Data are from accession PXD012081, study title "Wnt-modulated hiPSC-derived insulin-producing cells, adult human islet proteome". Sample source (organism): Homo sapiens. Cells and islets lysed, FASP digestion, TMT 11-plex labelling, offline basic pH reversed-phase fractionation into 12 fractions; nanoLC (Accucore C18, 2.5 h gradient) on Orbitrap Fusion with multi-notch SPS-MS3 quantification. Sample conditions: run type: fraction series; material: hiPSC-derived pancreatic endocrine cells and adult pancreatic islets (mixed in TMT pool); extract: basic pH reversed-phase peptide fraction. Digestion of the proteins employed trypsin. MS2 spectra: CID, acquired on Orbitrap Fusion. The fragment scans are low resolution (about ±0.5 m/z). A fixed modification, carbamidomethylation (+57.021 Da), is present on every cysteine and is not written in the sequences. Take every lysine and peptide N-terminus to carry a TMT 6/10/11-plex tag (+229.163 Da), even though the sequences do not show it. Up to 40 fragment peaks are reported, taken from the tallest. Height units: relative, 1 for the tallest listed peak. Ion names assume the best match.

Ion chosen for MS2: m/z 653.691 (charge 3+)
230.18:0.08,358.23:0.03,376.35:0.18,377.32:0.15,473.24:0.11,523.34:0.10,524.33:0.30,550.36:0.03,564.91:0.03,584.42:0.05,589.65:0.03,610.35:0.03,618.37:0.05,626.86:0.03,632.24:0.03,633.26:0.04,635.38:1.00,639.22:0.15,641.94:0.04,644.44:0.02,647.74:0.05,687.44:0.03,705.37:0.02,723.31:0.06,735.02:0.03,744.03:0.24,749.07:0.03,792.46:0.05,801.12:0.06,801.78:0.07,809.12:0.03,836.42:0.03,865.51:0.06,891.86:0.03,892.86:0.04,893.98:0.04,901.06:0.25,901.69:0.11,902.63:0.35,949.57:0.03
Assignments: 376.35 (y1), 473.24 (y2), 801.12 (y12^2+), 744.03 (b11^2+), 639.22 (b4-H2O), 865.51 (b6-H2O)
Ranking:
- ELNAEPSQM(ox)QIPK (55%)
Observed mass: 1958.051 Da